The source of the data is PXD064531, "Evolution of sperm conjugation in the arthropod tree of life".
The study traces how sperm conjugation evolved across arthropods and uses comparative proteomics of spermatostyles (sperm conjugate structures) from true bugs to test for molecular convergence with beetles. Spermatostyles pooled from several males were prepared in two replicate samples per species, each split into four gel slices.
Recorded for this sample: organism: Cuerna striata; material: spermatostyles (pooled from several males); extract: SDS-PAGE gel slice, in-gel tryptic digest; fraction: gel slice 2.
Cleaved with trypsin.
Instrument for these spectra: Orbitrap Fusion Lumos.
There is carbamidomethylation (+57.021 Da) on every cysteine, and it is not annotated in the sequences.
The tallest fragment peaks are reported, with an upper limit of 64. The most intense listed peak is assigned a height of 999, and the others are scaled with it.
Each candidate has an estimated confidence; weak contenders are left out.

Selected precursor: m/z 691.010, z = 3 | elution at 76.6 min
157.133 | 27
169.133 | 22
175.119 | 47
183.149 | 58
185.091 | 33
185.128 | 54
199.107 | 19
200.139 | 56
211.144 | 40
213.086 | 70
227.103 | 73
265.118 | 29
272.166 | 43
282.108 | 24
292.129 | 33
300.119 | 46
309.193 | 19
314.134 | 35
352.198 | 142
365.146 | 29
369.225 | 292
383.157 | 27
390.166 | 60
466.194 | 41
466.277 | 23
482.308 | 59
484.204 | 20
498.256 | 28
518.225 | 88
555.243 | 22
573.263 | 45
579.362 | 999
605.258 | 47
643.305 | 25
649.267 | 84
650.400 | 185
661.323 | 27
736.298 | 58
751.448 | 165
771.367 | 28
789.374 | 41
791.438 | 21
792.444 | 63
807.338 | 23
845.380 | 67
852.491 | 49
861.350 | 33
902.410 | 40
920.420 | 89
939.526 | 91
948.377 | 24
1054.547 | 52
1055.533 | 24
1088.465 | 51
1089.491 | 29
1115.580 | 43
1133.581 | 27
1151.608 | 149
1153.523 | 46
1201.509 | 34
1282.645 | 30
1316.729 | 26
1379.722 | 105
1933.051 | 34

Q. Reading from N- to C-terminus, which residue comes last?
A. Arginine (R).

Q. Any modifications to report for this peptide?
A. No reportable modification.

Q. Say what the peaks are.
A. 175.119 y1, 369.225 y3, 482.308 y4, 579.362 y5, 650.400 y6, 751.448 y7, 852.491 y8, 939.526 y9, 1054.547 y10, 1151.608 y11, 1282.645 y12, 185.128 b2, 498.256 b5, 661.323 b6, 789.374 b7, 920.420 b8, 352.198 y3-NH3, 643.305 b6-H2O, 771.367 b7-H2O, 902.410 b8-H2O, 1201.509 b11-H2O, 157.133 a2, 183.149 int(PL-CO), 185.091 int(SP), 199.107 int(PE-CO), 211.144 int(PL), 213.086 int(PD), 227.103 int(PE), 282.108 int(PDS-H2O), 292.129 int(YQ), 300.119 int(PDS), 314.134 int(SPE), 390.166 int(PEY), 518.225 int(PEYQ), 649.267 int(PEYQM)

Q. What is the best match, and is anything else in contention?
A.
- LASPEYQMPDSTTAPLPPR (99%)

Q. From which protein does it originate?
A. Uncharacterized protein (g.32128, A0A1B6EJF4, Cuerna arida), residues 119 to 137; it is shared, with other genes numbering 1.